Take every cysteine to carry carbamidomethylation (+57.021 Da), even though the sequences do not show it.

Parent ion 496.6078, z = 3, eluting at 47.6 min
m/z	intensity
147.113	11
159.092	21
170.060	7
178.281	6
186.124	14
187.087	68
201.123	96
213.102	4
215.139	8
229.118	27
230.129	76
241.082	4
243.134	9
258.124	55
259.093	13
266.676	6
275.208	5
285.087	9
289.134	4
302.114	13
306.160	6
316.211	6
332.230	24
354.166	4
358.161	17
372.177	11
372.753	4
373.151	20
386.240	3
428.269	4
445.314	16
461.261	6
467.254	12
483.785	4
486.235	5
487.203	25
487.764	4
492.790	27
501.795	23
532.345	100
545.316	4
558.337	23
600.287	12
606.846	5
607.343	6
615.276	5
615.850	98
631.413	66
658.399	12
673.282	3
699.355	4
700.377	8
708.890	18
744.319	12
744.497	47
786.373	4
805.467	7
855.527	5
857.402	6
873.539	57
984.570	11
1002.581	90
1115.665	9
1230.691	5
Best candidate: AWDIEELVSLGKK
Reliability: 99%
Chemical formula: C68H110N16O21
Monoisotopic mass: 1486.8031 Da
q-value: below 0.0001
Species: Homo sapiens
Neutral mass: 1486.802 Da
Residues whose order the peaks leave open: none
Identified fragments: 147.113 = y1 +K, 275.208 = y2 +K, 332.230 = y3 +G, 445.314 = y4 +L, 532.345 = y5 +S, 266.676 = y5++, 631.413 = y6 +V, 316.211 = y6++, 744.497 = y7 +L, 372.753 = y7++, 873.539 = y8 +E, 1002.581 = y9 +E, 501.795 = y9++, 1115.665 = y10 +I, 558.337 = y10++, 1230.691 = y11 +D, 615.850 = y11++, 708.890 = y12++ +W, 258.124 = b2 +AW, 373.151 = b3 +D, 486.235 = b4 +I, 615.276 = b5 +E, 744.319 = b6 +E, 857.402 = b7 +L, 855.527 = y8-H2O, 428.269 = y8-H2O++, 984.570 = y9-H2O, 492.790 = y9-H2O++, 606.846 = y11-H2O++, 607.343 = y11-NH3++, 700.377 = y12-NH3++, 230.129 = a2, 186.124 = internal-GK, 201.123 = internal-SL, 215.139 = internal-IE-CO, 229.118 = internal-DI, 241.082 = internal-EE-H2O, 243.134 = internal-IE, 259.093 = internal-EE, 302.114 = internal-WD, 354.166 = internal-IEE-H2O, 358.161 = internal-DIE, 372.177 = internal-IEE, 386.240 = internal-SLGK, 487.203 = internal-DIEE, 159.092 = immonium W

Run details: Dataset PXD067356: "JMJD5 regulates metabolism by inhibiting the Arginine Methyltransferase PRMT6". Species listed for the study: Homo sapiens and Mus musculus. Recorded for this sample: genotype: JMJD5 catalytically dead mutant. Cleavage enzyme: trypsin. How were the spectra acquired? On Orbitrap Fusion Lumos, using HCD.